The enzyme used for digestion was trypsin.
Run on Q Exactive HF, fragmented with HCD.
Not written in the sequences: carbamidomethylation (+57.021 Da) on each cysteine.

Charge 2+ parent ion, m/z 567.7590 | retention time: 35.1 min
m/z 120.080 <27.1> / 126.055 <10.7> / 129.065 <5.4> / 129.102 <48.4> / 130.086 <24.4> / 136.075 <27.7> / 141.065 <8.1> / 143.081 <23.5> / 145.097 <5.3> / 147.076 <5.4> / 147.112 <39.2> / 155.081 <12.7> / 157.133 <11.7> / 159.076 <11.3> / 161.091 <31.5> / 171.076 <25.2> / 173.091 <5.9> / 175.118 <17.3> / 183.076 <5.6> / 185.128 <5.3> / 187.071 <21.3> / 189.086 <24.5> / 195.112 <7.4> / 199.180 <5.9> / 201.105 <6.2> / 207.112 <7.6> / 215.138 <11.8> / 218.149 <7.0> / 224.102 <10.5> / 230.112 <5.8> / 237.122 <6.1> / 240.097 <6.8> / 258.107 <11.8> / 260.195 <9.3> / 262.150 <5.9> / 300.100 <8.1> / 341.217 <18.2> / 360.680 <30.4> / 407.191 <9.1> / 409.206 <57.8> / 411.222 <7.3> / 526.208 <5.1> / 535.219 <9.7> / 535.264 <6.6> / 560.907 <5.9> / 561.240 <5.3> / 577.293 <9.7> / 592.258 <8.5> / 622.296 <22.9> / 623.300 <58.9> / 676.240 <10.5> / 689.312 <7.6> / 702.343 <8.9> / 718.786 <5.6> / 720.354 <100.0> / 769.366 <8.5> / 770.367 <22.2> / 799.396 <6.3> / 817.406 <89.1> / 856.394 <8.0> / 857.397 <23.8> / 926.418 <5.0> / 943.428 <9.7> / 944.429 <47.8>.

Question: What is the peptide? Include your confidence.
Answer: ADMPPPDTYK
Confidence in the match: firm

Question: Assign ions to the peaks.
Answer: y1 147.11; y3 411.22; y5 623.30; y6 720.35; y6++ 360.68; y7 817.41; y7++ 409.21; b2 187.07; y1-H2O 129.10; y1-NH3 130.09; y6-H2O 702.34; y7-H2O 799.40; b3-H2O 300.10; a2 159.08; internal PP 195.11; internal PPPD 407.19; Imm-Y 136.08